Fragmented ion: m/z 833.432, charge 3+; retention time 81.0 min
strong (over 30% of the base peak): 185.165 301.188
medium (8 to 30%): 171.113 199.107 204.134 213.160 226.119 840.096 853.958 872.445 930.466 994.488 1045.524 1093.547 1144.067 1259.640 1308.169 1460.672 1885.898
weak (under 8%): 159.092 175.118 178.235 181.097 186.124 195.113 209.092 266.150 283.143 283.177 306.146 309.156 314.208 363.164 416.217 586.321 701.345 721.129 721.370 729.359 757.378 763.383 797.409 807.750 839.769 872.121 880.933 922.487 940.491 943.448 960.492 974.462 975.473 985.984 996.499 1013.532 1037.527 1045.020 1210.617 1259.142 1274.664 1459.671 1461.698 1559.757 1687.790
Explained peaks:
- imm W, 159.092
- a2, 185.165
- y2-H2O, 186.124
- y2, 204.134
- b2, 213.160
- y3-H2O, 283.177
- y3, 301.188
- b3, 314.208
- y4, 416.217
- y6, 586.321
- y7, 701.345
- y9, 974.462
- y9+i, 975.473
Sequence: VLTPTQVMNRPSSISWDGLDPGK
Probability correct: 90%
Modified residues: none; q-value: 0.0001; Species: Mus musculus; Neutral mass: 2497.274 Da

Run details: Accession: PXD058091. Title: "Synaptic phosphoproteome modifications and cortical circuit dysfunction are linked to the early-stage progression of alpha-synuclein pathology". Derived from Mus musculus. Sample conditions: strain: C57; material: sensorimotor cortex homogenate; treatment: monomeric alpha-synuclein (control); time: 3 months post-injection; extract: phosphopeptide enrichment (PolyMAC). Peptides were produced with trypsin as the protease. The instrument in this experiment was Orbitrap Fusion Lumos; ions were fragmented by HCD.